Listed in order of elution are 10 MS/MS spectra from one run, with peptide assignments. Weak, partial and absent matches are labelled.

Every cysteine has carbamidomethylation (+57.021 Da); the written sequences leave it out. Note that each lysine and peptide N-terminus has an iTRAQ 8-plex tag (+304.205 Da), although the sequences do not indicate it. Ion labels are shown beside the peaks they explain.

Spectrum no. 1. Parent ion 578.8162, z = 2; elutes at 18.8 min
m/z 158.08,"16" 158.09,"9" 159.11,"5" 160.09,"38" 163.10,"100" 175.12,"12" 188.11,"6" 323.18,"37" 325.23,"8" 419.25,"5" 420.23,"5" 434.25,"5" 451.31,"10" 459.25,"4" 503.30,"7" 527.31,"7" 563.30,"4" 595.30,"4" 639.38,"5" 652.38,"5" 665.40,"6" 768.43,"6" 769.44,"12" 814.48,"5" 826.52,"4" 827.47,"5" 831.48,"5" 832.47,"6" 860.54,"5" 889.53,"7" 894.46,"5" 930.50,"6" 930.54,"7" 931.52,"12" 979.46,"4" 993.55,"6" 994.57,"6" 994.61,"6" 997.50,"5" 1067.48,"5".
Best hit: unidentified

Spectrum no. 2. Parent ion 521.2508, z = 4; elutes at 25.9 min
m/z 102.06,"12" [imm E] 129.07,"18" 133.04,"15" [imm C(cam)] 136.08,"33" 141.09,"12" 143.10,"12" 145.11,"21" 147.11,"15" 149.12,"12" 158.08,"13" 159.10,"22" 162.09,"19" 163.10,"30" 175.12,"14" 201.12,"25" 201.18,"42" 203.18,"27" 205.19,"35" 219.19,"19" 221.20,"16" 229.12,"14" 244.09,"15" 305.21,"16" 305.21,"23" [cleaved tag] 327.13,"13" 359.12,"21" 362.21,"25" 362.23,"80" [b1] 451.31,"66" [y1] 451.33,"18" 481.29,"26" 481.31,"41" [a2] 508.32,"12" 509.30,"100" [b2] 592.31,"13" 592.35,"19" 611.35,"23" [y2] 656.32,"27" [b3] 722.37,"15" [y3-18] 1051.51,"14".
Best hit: GFM(ox)TNGADIDECK
Confidence in the match: very weak

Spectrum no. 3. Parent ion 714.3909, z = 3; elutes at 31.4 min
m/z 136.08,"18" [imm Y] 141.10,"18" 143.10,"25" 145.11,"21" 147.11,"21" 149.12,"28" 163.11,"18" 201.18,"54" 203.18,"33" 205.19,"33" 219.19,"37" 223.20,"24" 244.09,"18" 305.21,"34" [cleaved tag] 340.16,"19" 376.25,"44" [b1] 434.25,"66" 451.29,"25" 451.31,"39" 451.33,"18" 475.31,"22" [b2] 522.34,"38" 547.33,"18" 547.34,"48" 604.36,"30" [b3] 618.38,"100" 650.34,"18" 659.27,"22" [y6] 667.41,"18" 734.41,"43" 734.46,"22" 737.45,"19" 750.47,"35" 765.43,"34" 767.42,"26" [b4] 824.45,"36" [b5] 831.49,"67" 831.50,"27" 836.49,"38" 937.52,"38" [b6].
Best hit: AVEYGLIKPNQDGE
Confidence in the match: very strong

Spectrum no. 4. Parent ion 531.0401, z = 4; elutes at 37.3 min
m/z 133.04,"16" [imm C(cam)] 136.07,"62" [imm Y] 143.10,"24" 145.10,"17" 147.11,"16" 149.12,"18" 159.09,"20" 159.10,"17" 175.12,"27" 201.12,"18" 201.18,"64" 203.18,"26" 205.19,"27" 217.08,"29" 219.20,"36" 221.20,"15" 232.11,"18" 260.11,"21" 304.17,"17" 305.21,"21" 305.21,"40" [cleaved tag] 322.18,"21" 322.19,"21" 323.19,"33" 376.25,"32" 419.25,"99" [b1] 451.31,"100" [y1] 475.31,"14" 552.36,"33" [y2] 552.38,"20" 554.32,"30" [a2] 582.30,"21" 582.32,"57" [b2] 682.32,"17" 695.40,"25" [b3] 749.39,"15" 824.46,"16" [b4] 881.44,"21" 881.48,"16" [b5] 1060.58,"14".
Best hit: NYLEGVCVESLTK isolated at M+1
Confidence in the match: weak
Alternative assignments: DLESRAQPPEENK - very weak
More than one sequence is compatible with the scan.

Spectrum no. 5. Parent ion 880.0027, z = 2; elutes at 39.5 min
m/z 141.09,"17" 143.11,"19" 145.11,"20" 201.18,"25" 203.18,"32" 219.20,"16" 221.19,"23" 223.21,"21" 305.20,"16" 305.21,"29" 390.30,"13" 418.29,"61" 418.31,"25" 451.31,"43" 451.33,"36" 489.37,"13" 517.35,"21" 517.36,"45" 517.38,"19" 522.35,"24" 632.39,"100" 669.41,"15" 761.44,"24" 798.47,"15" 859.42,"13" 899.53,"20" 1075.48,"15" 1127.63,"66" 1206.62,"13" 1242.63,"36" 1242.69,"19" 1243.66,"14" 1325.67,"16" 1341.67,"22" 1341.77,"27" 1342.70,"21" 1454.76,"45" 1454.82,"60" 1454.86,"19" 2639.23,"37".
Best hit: unknown

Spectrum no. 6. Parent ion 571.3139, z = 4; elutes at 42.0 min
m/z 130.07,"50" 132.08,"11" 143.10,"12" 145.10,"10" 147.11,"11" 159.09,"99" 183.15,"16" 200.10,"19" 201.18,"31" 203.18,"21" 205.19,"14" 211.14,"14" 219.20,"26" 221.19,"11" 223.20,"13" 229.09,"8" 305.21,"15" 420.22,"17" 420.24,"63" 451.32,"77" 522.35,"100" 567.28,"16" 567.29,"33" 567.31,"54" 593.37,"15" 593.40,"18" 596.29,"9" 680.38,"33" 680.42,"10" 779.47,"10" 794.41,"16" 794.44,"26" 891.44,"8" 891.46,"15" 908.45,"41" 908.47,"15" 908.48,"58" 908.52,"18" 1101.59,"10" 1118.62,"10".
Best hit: no peptide assigned

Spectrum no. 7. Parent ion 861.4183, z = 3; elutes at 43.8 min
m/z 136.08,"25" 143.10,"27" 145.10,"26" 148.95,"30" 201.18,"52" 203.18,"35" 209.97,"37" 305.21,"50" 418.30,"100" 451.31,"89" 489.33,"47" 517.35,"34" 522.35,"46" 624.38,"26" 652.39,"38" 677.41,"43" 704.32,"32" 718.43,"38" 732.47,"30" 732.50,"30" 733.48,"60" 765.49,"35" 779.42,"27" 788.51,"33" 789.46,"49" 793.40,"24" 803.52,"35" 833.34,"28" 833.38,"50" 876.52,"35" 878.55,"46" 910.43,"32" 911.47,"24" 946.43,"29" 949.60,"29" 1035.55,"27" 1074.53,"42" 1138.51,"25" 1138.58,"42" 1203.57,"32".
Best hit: no reliable match

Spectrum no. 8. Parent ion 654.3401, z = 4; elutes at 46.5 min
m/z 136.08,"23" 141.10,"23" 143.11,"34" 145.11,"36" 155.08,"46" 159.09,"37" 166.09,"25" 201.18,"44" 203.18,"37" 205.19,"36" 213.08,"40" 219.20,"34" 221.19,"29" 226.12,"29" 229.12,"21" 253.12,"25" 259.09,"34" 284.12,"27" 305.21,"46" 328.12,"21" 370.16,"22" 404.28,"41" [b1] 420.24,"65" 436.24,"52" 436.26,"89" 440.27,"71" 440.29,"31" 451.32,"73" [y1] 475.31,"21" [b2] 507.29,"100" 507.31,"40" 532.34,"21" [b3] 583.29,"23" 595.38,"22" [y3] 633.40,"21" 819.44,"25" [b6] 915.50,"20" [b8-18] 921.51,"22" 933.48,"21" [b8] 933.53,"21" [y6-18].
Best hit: VAGTGEGGLEEMVEELNSGK
Confidence in the match: strong

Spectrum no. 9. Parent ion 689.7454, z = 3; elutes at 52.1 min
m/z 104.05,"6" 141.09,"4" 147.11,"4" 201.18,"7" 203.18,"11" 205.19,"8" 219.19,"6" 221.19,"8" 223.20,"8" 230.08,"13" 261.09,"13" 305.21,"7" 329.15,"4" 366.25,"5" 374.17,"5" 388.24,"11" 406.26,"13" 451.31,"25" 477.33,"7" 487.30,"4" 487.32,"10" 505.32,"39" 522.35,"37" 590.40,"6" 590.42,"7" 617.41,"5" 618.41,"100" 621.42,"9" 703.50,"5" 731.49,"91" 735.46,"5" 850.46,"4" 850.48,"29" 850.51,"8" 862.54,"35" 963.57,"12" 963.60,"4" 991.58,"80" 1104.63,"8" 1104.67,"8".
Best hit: none found

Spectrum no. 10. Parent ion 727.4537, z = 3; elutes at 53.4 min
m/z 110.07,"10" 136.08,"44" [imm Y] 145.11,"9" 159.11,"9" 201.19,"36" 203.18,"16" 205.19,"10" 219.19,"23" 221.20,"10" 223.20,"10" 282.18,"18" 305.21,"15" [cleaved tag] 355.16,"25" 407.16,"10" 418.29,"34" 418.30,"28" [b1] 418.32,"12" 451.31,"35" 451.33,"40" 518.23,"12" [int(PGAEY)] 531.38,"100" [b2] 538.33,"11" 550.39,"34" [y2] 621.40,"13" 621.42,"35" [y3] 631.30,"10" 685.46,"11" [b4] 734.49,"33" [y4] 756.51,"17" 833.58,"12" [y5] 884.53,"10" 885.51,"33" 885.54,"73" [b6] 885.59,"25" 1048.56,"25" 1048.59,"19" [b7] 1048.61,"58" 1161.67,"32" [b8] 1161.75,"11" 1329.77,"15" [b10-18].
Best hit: LLPGAEYLVSVIAVK
Confidence in the match: very strong

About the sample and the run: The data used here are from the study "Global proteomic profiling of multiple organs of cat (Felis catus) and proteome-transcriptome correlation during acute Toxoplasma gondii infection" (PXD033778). The sample was obtained from Felis catus. Recorded for this sample: time: 7 days post-infection. Cleavage enzyme: trypsin. MS used: TripleTOF 5600.